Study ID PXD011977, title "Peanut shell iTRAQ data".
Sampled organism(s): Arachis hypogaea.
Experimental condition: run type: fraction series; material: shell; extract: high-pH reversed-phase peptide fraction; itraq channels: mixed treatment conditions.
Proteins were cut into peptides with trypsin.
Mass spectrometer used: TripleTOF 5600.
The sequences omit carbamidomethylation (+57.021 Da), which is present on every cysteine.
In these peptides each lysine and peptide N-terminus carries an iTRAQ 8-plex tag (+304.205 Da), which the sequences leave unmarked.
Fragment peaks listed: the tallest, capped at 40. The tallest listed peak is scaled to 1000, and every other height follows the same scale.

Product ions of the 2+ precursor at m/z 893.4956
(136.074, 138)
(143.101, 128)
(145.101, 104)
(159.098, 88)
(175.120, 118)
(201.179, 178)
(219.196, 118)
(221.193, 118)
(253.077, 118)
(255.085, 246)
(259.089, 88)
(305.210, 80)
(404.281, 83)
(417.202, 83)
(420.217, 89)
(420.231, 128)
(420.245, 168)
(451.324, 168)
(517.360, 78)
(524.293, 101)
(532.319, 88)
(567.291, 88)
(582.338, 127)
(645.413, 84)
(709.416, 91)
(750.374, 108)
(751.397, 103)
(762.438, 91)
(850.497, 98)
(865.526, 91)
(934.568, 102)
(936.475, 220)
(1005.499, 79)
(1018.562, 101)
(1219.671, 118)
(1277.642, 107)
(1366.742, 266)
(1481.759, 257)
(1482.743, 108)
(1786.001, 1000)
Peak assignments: Y immonium (136.07); y(1) (175.12); b(1) (420.25); y(6) (750.37); b(5) (850.50); y(8) (936.48); y(11) (1219.67); y(12) (1366.74)
Peptide candidates: {"DFGLISVPEVSYR": "fairly high"}
PTMs: only the fixed ones | Theoretical neutral mass: 1784.9616 Da | Mass error: +8.4 ppm | Intensity explained: 21% | Backbone bonds with an ion: 5 of 12 | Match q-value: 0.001